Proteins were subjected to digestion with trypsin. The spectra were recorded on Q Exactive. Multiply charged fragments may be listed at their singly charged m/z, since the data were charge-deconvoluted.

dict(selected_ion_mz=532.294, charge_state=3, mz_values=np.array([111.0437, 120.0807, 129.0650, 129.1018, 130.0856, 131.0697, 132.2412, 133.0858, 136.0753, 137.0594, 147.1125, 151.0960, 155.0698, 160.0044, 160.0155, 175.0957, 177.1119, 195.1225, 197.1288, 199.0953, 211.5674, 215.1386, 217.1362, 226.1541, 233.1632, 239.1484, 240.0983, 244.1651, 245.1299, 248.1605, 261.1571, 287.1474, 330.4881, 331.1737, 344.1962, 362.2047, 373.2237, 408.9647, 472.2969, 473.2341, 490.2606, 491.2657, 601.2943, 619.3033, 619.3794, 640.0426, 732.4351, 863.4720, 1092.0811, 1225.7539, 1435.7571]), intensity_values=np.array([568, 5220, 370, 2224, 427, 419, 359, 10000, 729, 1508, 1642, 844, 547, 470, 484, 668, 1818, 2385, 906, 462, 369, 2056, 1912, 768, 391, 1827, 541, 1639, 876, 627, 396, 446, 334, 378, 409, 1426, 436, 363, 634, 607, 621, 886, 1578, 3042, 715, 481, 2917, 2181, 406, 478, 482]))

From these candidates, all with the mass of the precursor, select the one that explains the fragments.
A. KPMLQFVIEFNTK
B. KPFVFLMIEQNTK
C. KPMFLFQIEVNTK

B. How many b and y ions does each candidate match? 4 for A, 10 for B and 4 for C.

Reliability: confident
Labelled peaks: [(147.1125, "y1 +K"), (248.1605, "y2 +T"), (362.2047, "y3 +N"), (490.2606, "y4 +Q"), (619.3033, "y5 +E"), (226.1541, "b2 +KP"), (373.2237, "b3 +F"), (472.2969, "b4 +V"), (732.4351, "b6 +FL"), (863.4720, "b7 +M"), (129.1018, "y1-H2O"), (130.0856, "y1-NH3"), (344.1962, "y3-H2O"), (473.2341, "y4-NH3"), (601.2943, "y5-H2O"), (491.2657, "int. PFVF"), (120.0807, "Imm-F")]